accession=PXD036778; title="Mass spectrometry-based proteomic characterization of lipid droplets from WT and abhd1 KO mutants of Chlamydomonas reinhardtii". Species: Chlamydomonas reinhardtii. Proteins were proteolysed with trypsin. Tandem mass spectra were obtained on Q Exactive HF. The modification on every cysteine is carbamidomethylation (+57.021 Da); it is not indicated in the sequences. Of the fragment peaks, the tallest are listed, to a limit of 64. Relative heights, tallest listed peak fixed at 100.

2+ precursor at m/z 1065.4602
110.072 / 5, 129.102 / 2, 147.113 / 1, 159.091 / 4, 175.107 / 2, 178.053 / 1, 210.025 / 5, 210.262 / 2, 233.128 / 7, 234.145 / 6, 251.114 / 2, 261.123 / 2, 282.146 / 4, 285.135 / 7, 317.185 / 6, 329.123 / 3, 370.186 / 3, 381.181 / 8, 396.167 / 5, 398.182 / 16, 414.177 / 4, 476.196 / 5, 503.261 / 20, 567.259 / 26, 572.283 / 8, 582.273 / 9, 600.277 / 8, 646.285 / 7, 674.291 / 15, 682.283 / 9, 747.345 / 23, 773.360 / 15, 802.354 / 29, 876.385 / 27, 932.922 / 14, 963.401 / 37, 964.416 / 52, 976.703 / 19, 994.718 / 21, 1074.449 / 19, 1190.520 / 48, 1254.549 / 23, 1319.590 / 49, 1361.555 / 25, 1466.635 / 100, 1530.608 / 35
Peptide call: TTPYHFEVQSEEDWM(ox)SK
Estimated confidence: secure
Other candidates: none in contention
Modifications: oxidation on M15
Formula: C94H132N22O33S
Theoretical neutral mass: 2128.9048 Da
Precursor error: +0.5 ppm
Explained intensity: 60%
Backbone bonds with an ion: 10 of 16
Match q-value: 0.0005
Protein match: Uncharacterized protein (CHLRE_09g398700v5, A0A2K3DCZ6)
Observed mass: 2128.906 Da
Residues whose order the peaks leave open: P3-H5, V8-E11
Annotated peaks: 147.113 (y1+); 234.145 (y2+); 381.181 (y3+); 567.259 (y4+); 682.283 (y5+); 964.416 (y15++); 600.277 (b5+); 747.345 (b6+); 876.385 (b7+); 1319.590 (b11+); 129.102 (y1-H2O+); 503.261 (y4-CH4SO+); 963.401 (y8-CH4SO+); 1466.635 (y12-CH4SO+); 282.146 (b3-H2O+); 175.107 (a2+); 572.283 (a5+); 396.167 (int. HFE-H2O); 398.182 (int. PYH); 414.177 (int. HFE); 674.291 (int. PYHFE); 773.360 (int. PYHFEV); 110.072 (H immonium); 159.091 (W immonium)